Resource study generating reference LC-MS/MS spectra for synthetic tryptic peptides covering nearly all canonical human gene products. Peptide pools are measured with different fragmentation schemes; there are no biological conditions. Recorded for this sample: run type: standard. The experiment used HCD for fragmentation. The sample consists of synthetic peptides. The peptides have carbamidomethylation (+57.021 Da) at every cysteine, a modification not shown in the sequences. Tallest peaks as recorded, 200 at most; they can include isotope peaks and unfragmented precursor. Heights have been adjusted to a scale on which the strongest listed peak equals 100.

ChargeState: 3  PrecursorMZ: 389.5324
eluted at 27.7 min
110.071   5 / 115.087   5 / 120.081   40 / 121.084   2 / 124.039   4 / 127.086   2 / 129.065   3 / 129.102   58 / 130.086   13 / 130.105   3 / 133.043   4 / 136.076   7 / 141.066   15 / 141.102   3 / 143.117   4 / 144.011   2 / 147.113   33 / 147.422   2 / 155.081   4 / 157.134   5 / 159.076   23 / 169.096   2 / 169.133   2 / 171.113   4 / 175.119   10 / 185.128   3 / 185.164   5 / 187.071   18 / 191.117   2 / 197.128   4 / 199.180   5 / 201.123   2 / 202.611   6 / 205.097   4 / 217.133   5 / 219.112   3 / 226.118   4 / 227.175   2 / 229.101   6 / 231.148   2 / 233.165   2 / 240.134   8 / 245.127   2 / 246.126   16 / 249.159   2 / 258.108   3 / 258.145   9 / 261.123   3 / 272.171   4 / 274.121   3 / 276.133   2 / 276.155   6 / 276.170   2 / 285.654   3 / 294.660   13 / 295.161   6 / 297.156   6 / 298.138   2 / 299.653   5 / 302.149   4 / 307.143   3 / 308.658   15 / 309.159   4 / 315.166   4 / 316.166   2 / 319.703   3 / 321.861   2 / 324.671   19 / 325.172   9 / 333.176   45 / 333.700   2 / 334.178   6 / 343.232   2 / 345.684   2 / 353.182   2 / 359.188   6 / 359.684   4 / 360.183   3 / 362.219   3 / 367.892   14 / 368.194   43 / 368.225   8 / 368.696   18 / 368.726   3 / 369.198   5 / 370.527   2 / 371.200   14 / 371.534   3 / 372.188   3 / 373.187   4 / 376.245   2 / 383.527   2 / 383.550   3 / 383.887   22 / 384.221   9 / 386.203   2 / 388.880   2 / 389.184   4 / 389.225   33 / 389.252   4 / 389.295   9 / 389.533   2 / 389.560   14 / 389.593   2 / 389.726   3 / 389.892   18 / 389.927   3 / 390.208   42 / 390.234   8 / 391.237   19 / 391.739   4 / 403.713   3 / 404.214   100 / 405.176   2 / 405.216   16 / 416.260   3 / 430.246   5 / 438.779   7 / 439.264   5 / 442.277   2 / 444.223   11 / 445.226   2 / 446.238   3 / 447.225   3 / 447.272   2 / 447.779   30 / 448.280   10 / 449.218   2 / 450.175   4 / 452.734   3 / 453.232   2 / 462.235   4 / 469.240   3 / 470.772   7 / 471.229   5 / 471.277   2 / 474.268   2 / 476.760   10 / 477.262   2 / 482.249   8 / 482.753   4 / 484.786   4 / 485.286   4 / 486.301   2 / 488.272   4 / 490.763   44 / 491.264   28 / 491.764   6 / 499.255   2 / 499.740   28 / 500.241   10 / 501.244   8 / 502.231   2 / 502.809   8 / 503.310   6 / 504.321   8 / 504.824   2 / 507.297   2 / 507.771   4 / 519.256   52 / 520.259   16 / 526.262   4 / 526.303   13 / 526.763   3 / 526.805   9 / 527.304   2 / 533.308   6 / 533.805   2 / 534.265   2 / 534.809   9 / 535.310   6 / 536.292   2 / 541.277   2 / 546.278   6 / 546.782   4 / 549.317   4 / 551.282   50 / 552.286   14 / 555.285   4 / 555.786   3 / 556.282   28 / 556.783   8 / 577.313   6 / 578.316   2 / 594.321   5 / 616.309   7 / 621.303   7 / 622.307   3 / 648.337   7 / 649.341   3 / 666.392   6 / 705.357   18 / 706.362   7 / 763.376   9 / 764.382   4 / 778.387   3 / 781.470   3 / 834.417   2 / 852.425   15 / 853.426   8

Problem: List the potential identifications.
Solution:
* GEKFGPFAGEK [near certain]

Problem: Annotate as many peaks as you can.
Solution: 120.08 = imm. F, 121.08 = imm. F iso1, 127.09 = GP-CO internal, 129.07 = AG internal, 129.10 = y1-H2O, 130.09 = y1-NH3, 130.11 = y1-H2O iso1, 147.11 = y1, 155.08 = GP internal, 159.08 = a2, 187.07 = b2, 191.12 = FA-CO internal, 202.61 = y4²⁺, 205.10 = FG internal, 217.13 = PF-CO internal, 219.11 = FA internal, 245.13 = PF internal, 258.11 = AGE internal, 258.15 = y2-H2O, 276.13 = FAG internal, 276.16 = y2, 276.17 = KF internal, 297.16 = b3-H2O, 298.14 = b3-NH3, 299.65 = b6-H2O²⁺, 302.15 = FGP internal, 308.66 = b6²⁺, 309.16 = b6²⁺ iso1, 315.17 = b3, 316.17 = PFA internal, 324.67 = y6²⁺, 325.17 = y6²⁺ iso1, 333.18 = y3, 334.18 = y3 iso1, 353.18 = y7²⁺, 370.53 = y10³⁺, 373.19 = b7-H2O²⁺, 383.53 = p-H2O³⁺, 386.20 = y4-H2O, 389.53 = p³⁺, 404.21 = y4, 405.18 = FAGE internal, 405.22 = EKF internal, 430.25 = KFGP internal, 444.22 = b4-H2O, 445.23 = b4-H2O iso1, 449.22 = FGPF internal, 462.24 = b4, 482.25 = y9-NH3²⁺, 482.75 = y9-NH3²⁺ iso1, 490.76 = y9²⁺, 491.26 = a5, 502.23 = b5-NH3, 519.26 = b5, 520.26 = b5 iso1, 546.28 = y10-H2O²⁺, 546.78 = y10-H2O²⁺ iso1, 551.28 = y5, 552.29 = y5 iso1, 555.29 = y10²⁺, 555.79 = y10²⁺ iso1, 616.31 = b6, 648.34 = y6, 649.34 = y6 iso1, 705.36 = y7, 706.36 = y7 iso1, 763.38 = b7, 764.38 = b7 iso1, 834.42 = b8, 852.43 = y8, 853.43 = y8 iso1